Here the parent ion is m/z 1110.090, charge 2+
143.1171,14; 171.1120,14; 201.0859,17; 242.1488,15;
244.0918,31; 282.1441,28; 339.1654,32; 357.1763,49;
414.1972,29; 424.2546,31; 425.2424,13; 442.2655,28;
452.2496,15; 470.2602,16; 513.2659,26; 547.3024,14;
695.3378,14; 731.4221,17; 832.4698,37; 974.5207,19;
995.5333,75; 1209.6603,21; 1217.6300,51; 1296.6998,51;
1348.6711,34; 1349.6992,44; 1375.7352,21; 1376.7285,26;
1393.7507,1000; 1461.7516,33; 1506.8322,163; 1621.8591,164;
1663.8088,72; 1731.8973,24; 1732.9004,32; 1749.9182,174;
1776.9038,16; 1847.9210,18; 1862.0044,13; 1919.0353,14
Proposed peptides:
1) EAVGIQDLPSTLYTALK[+42.0106]AMR (confidence 90%)
Mods: acetylation on K17
Chemical formula: C98H163N25O31S
Explained intensity: 85%
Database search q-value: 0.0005
Observed mass: 2218.165 Da
Residues the ladder does not order: E1-A2, V3-G4, T11-L12, A15-L16, K17-R20
Matched peaks: immonium K(ac) at 143.1171, internal AV at 171.1120, b2+ at 201.0859, internal IQ at 242.1488, internal QD at 244.0918, b3-H2O+ at 282.1441, b4-H2O+ at 339.1654, b4+ at 357.1763, internal GIQD at 414.1972, a5+ at 442.2655, b5-H2O+ at 452.2496, b5+ at 470.2602, y4+ at 547.3024, b7-H2O+ at 695.3378, y6+ at 731.4221, y7+ at 832.4698, y8+ at 995.5333, y10+ at 1209.6603, y11+ at 1296.6998, y12-H2O+ at 1375.7352, y12-NH3+ at 1376.7285, y12+ at 1393.7507, y13+ at 1506.8322, y14+ at 1621.8591, y15-H2O+ at 1731.8973, y15-NH3+ at 1732.9004, y15+ at 1749.9182

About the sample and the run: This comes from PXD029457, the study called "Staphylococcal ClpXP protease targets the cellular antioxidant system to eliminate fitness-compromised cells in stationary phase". Sampled organism(s): Staphylococcus aureus. Protease used: trypsin. The instrument used was Orbitrap Fusion Lumos.